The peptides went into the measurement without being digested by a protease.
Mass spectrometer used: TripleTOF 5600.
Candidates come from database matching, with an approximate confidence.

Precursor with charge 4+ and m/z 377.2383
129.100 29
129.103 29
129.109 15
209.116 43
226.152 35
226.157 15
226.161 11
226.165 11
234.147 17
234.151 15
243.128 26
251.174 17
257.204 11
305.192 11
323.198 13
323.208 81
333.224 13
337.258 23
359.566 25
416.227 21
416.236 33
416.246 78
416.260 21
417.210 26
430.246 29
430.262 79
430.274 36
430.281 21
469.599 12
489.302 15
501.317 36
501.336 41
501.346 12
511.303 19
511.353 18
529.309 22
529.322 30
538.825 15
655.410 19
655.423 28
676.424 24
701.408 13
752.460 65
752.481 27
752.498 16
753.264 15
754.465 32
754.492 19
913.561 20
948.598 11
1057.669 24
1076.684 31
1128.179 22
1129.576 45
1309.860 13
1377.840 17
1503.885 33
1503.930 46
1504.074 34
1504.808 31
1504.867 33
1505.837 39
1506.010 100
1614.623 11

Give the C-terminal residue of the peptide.
Lysine, K.

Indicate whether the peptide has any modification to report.
No modifications to list.

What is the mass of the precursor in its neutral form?
The m/z less the proton mass (1.00728), all multiplied by 4, is 1504.924 Da.

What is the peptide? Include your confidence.
RMKLPKPPKPVSK
P(correct): 0.99

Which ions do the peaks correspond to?
129.10  y_1-H2O+
129.11  a_1+
234.15  y_2+
305.19  b_5-NH3++
323.21  int(PKP)
333.22  y_3+
359.57  b_9+++
416.25  b_3+
430.26  y_4+
489.30  y_9++
501.34  a_4+
511.30  b_4-H2O+
529.32  b_4+
538.83  b_9++
655.41  y_6+
752.46  y_7+
754.47  b_6+
948.60  b_8+
1076.68  b_9+

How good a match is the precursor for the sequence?
The error is -2.3 ppm relative to the theoretical m/z of 377.2392.

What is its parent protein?
HLA class II histocompatibility antigen gamma chain (CD74, P04233), residues 94 to 106.